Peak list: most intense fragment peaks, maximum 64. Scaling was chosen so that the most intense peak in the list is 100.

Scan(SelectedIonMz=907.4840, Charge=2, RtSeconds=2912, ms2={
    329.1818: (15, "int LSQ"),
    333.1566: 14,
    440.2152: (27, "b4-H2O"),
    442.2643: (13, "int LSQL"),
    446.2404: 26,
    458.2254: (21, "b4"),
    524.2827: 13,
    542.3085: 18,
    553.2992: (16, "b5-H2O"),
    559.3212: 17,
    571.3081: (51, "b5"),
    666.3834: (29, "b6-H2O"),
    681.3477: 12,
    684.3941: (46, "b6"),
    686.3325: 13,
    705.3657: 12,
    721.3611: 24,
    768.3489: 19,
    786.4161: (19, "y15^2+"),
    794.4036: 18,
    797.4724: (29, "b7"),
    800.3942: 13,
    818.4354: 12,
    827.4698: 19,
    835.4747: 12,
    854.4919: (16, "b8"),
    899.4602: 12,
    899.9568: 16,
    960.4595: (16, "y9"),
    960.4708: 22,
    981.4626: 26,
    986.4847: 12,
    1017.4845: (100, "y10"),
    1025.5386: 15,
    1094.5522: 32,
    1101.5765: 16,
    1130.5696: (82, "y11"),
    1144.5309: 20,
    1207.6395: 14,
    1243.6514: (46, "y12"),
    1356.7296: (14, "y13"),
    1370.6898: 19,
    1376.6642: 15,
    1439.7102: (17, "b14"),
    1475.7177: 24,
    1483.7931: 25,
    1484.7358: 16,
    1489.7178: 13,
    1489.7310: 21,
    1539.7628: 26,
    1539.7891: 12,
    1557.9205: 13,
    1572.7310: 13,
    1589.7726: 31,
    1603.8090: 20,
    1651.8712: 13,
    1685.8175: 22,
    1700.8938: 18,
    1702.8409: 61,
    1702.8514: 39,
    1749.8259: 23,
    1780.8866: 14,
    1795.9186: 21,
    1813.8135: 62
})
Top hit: ELSQLILGGNGIDEVEK
Confidence: good, 90%
Other contenders: none
PTMs: none
Monoisotopic mass: 1812.9469 Da
Matched intensity: 37%
Bond coverage: 7 of 16
Source protein: T9SS C-terminal target domain-containing protein (D1632_15385, A0A3M7L8L5)
Organism: Chryseobacterium nematophagum

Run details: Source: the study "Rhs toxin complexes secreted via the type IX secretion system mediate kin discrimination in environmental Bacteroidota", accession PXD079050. Sample organism: Chryseobacterium nematophagum. The sample: material: culture supernatant (secreted proteins); genotype: wild type; time: overnight culture; extract: TCA precipitation. The protease used was trypsin. Mass spectrometer: timsTOF HT.